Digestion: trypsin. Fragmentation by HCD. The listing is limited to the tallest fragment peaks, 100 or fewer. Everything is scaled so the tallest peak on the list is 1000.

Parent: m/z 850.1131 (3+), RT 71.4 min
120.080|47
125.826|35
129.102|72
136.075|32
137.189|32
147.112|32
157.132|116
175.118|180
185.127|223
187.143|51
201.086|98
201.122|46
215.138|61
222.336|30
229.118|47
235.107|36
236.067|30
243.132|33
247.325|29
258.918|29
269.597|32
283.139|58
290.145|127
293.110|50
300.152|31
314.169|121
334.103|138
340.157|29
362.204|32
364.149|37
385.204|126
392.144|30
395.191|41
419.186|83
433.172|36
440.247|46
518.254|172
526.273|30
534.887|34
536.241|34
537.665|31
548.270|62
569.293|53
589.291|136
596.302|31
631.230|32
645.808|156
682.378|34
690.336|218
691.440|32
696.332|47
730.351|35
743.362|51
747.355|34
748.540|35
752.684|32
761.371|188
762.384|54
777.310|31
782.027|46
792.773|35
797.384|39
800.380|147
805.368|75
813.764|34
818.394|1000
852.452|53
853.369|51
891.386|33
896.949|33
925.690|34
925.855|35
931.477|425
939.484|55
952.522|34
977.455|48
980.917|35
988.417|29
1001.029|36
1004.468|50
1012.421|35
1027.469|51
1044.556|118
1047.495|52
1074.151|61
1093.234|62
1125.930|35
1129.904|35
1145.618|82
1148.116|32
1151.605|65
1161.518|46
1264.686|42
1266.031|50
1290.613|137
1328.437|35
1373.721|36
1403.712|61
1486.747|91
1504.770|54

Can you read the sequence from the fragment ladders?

The 3+ precursor at m/z 850.1131 corresponds to a neutral mass of 2547.317 Da.

y ions: C-terminus first, starting mass water plus a proton (19.018):
y1 175.118: +156.100 = R
y2 290.145: +115.027 = D
y3 419.186: +129.041 = E
y4 518.254: +99.068 = V
y5 589.291: +71.037 = A
y6 690.336: +101.045 = T
y7 761.371: +71.035 = A
y8 818.394: +57.023 = G
y9 931.477: +113.083 = L/I
y10 1044.556: +113.079 = L/I
y11 1145.618: +101.062 = T
y13 1373.721: +228.103 = perhaps D + L/I, or E + V, or M + P, or N + N (order unknown)
From the final y ion to the whole peptide (MH+): 1174.60 = a gap (residues unknown)

b series read N-terminus first; origin at a proton (1.007):
b2 185.127: +184.120 = perhaps A + L/I (order unknown)
b3 314.169: +129.042 = E
b4 385.204: +71.035 = A
b5 548.270: +163.066 = Y
b7 805.368: +257.098 = perhaps A + W, or C(+57.02) + P, or E + Q (order unknown)
b9 1047.495: +242.127 = perhaps E + L/I, or K + N (order unknown)
b11 1290.613: +243.118 = perhaps D + K, or G + W, or R + S (order unknown)
b12 1403.712: +113.099 = L/I

Across the two ladders, b 1047.495 to the complement of y 1373.721: 128.12 = K
Across the two ladders, b 1290.613 to the complement of y 1373.721: 115.00 = D

So far the sequence reads [184.120 Da]EAY[257.098 Da][242.127 Da]KDLTLLGATAVEDR, with masses in place of the unread parts. Read L as L or I.

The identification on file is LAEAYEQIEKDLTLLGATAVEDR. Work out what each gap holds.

184.120 = LA (calculated 184.121)
257.098 = EQ (calculated 257.101)
242.127 = IE (calculated 242.127)
The peptide's calculated mass is 2547.307 Da.

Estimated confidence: 99%
Fragment ions:
* 136.075 = immonium Y
* 157.132 = a2
* 175.118 = y1
* 185.127 = b2
* 187.143 = int. LT-CO
* 201.086 = int. AE
* 201.122 = int. DL-CO
* 215.138 = int. LT
* 229.118 = int. DL
* 235.107 = int. AY
* 243.132 = int. IE
* 290.145 = y2
* 293.110 = int. YE
* 300.152 = int. AVE
* 314.169 = b3
* 364.149 = int. EAY
* 385.204 = b4
* 419.186 = y3
* 518.254 = y4
* 548.270 = b5
* 589.291 = y5
* 645.808 = b11²⁺
* 690.336 = y6
* 743.362 = y7-H2O
* 761.371 = y7
* 800.380 = y8-H2O
* 805.368 = b7
* 818.394 = y8
* 931.477 = y9
* 1001.029 = y18²⁺
* 1044.556 = y10
* 1047.495 = b9
* 1145.618 = y11
* 1290.613 = b11
* 1373.721 = y13
* 1403.712 = b12
* 1486.747 = b13-H2O